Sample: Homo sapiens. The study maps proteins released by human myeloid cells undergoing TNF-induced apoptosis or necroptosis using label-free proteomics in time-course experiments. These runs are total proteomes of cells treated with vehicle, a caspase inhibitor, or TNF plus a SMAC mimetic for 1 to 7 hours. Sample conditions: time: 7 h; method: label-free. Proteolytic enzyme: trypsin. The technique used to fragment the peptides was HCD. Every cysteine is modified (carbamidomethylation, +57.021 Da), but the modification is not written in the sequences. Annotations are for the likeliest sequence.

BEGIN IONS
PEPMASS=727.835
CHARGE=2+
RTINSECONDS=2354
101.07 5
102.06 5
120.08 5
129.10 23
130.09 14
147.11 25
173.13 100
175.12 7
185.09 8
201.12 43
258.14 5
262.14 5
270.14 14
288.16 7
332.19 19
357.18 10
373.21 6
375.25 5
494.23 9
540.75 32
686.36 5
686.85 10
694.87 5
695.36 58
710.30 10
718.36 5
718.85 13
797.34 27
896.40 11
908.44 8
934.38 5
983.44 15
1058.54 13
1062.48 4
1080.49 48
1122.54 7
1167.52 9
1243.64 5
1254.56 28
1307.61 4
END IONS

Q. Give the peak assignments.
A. 147.11 -> y1 +K; 262.14 -> y2 +D; 494.23 -> y4 +TM; 710.30 -> y6 +SE; 797.34 -> y7 +S; 896.40 -> y8 +V; 983.44 -> y9 +S; 1080.49 -> y10 +P; 540.75 -> y10(2+); 1167.52 -> y11 +S; 1254.56 -> y12 +S; 201.12 -> b2 +SI; 288.16 -> b3 +S; 129.10 -> y1-18; 130.09 -> y1-17; 270.14 -> b3-18; 357.18 -> b4-18; 173.13 -> a2; 185.09 -> internal SP; 102.06 -> imm(E)

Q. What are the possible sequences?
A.
1. SISSPSVSSETMDK	99%

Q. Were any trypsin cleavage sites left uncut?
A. It has none.

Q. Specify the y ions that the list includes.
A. y1, y2, y4, y6, y7, y8, y9, y10, y11 and y12.

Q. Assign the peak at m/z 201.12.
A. That peak, m/z 201.12, is b2: the first 2 residues (SI), charge 1+.

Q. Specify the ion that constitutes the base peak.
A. m/z 173.13, ion a2, the first 2 residues (SI), charge 1+, minus CO.